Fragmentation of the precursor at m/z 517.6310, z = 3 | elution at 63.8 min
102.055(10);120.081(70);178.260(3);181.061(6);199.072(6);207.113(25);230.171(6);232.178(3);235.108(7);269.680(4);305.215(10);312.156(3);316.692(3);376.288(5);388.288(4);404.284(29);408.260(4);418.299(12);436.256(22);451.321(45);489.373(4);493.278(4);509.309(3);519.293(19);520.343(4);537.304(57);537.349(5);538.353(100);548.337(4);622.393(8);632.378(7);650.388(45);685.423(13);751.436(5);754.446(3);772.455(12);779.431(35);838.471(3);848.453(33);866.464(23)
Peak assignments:
451.321	y1
538.353	y2
269.680	y2++
685.423	y3
772.455	y4
436.256	b1
537.304	b2
650.388	b3
779.431	b4
866.464	b5
520.343	y2-H2O
754.446	y4-H2O
519.293	b2-H2O
632.378	b3-H2O
848.453	b5-H2O
408.260	a1
509.309	a2
622.393	a3
751.436	a4
838.471	a5
207.113	internal-SF-CO
235.108	internal-SF
102.055	imm E
120.081	imm F
305.215	intact tag
Best hit: [TMTpro]-MTLESFSK[TMTpro], probability 99%
Modified residues: a TMTpro tag on the N-terminus and a TMTpro tag on K8
Formula: C57[13C]14H117N11[15N]4O20S
Matched intensity: 85%
Source protein: Glutathione S-transferase omega-1 (Gsto1, O09131)
Position in protein: 115-122
Neutral mass: 1549.871 Da
Order not fixed by the main ion series: none

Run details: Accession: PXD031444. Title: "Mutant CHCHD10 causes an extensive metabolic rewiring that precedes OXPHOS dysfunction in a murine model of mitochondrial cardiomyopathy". The biological source of the sample is Mus musculus. The sample: material: heart. Protease used: trypsin. Instrument used: Orbitrap Fusion Lumos. Fragmentation used: HCD.